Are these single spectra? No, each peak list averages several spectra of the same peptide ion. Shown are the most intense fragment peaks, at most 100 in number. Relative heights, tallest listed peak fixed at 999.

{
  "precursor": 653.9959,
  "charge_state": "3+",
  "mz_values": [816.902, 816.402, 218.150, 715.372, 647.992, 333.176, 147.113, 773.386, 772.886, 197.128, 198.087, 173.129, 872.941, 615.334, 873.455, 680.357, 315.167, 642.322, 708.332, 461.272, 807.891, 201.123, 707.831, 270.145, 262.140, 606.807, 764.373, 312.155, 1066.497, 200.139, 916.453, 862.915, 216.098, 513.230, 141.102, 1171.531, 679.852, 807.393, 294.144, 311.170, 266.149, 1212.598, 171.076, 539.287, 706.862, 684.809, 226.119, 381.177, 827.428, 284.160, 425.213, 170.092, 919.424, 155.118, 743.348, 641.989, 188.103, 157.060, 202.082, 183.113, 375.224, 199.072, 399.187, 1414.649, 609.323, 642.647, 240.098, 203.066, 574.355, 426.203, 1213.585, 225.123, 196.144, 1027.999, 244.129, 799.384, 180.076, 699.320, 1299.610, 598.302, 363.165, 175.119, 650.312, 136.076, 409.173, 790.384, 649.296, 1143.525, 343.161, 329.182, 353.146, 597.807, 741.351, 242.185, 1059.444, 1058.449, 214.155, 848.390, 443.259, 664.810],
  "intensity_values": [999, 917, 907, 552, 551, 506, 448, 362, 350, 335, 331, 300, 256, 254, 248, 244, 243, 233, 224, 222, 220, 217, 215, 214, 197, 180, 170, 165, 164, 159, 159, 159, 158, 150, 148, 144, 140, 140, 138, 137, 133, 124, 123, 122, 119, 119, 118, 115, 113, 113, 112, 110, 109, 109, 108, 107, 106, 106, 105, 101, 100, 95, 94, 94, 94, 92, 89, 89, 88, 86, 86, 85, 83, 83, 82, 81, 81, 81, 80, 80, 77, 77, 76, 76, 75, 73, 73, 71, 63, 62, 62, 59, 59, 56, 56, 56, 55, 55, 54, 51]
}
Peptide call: QSISDAEQRGENALKDAK (99%)
Modified residues: none
Chemical formula: C79H134N26O32
Monoisotopic mass: 1958.9657 Da
Matched intensity: 60%
Backbone bonds with an ion: 12 of 17
Species: Homo sapiens
Fragment assignments: 147.113 [y(1)] | 188.103 [a(2)] | 198.087 [b(2)-H2O] | 199.072 [b(2)-NH3] | 200.139 [y(2)-H2O] | 201.123 [y(2)-NH3] | 203.066 [int(SD)] | 216.098 [b(2)] | 218.150 [y(2)] | 242.185 [int(LK)] | 244.129 [int(KD)] | 311.170 [b(3)-H2O] | 312.155 [b(3)-NH3] | 315.167 [y(3)-H2O] | 329.182 [b(3)] | 333.176 [y(3)] | 399.187 [b(4)-NH3] | 443.259 [y(4)-H2O] | 461.272 [y(4)] | 513.230 [b(5)-H2O] | 574.355 [y(5)] | 615.334 [y(11)^2] | 647.992 [p-H2O^3] | 649.296 [b(12)-H2O^2] | 679.852 [y(12)^2] | 684.809 [b(13)-H2O^2] | 706.862 [y(13)-NH3^2] | 715.372 [y(13)^2] | 741.351 [b(14)-H2O^2] | 764.373 [y(14)-NH3^2] | 772.886 [y(14)^2] | 773.386 [y(14)^2 M+1] | 807.393 [y(15)-H2O^2] | 807.891 [y(15)-NH3^2] | 816.402 [y(15)^2] | 816.902 [y(15)^2 M+1] | 862.915 [b(16)-H2O^2] | 872.941 [y(16)^2] | 873.455 [y(16)^2 M+1] | 916.453 [y(17)^2]

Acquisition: Sample source (organism): Homo sapiens. Which fragmentation method? HCD.